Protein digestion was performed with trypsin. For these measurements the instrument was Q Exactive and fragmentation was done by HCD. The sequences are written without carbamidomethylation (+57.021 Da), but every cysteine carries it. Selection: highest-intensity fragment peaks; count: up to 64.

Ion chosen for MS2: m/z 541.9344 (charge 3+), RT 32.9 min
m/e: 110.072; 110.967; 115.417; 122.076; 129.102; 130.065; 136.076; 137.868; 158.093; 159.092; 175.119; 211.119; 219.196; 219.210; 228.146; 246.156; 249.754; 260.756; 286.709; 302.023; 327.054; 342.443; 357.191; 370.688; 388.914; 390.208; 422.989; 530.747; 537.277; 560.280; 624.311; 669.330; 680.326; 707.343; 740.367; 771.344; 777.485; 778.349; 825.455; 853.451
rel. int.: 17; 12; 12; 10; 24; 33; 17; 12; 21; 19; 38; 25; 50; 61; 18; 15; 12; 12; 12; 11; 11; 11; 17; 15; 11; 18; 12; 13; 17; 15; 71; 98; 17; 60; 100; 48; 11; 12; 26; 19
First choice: ARPGTADAIM[Oxidation]SFQSR - 99%
Theoretical neutral mass: 1622.7835 Da
Precursor error: -1.3 ppm
Matched intensity: 56%
Bond coverage: 8 of 14
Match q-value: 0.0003
Precursor neutral mass: 1622.781 Da
Interpreted peaks:
ion	m/z
y1-NH3	158.093
y1	175.119
b2-NH3	211.119
b2	228.146
b8²⁺	370.688
y3	390.208
y4	537.277
y5	624.311
b7	669.330
y6-CH4SO	707.343
b8	740.367
y6	771.344
a9	825.455
b9	853.451